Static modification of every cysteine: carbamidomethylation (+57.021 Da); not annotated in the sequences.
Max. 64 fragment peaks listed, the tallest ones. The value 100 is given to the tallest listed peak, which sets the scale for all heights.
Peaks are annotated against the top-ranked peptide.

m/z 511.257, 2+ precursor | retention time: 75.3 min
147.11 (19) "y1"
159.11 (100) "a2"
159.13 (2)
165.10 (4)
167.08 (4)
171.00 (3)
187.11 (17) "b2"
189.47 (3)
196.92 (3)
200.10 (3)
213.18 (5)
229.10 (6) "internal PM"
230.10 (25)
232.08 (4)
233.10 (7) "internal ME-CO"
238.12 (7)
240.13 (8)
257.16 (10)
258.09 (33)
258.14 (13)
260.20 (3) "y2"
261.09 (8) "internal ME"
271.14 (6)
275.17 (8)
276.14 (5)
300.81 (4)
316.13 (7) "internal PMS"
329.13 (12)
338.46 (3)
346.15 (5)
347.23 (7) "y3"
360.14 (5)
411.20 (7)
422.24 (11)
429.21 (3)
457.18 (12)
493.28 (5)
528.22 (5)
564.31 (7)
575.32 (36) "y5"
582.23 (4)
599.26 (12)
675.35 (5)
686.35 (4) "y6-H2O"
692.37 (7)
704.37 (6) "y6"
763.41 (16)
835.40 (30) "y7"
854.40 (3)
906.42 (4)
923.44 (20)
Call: SVMEPMSLK, probability 99%
Modified residues: none
Molecular formula: C43H76N10O14S2
Monoisotopic mass: 1020.4984 Da
Explained intensity: 46%
Backbone bonds with an ion: 6 of 8
Species: Rattus norvegicus
Observed mass: 1020.499 Da
Order taken from the database: S1-V2, P5-M6

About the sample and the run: The material is from Rattus norvegicus. Conditions of this sample: strain: Sprague-Dawley; material: liver; treatment: disulfiram; dose: 100 mg/kg body weight; medium: standard diet; time: 12 weeks. Proteins were digested with trypsin. Mass spectrometer Q Exactive, fragmentation HCD.